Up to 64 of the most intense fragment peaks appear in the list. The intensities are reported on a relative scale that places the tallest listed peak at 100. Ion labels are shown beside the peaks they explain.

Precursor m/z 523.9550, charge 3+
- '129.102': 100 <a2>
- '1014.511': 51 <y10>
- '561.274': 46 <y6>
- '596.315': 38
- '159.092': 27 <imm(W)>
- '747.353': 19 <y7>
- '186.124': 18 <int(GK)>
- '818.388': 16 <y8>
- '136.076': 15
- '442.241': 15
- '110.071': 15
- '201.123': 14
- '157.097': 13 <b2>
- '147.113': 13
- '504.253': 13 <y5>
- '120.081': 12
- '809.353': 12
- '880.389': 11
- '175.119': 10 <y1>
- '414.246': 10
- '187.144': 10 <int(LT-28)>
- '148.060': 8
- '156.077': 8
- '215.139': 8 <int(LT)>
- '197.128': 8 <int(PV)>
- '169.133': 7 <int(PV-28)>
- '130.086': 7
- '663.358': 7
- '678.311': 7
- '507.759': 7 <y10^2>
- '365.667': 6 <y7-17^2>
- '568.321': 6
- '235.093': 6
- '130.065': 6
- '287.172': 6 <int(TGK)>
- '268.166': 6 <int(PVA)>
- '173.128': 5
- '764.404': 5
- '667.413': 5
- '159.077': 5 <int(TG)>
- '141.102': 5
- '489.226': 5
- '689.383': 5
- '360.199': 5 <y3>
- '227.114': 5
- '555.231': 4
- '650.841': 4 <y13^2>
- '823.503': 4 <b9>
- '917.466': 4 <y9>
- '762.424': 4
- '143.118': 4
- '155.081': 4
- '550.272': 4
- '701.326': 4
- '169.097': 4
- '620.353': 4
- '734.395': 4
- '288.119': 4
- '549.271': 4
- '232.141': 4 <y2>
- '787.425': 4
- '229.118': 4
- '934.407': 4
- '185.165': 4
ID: GVLTGKPVAWGGSQGR - 0.99
Modified residues: none; Error: +0.5 ppm; Explained intensity: 57%; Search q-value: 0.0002; Cleavage: one end was not made by the enzyme; Order not fixed by the main ion series: G1-V2, T4-K6, G12-S13

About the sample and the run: Proteins were proteolysed with trypsin. Instrument used: Orbitrap Exploris 480. Fragmentation used: HCD.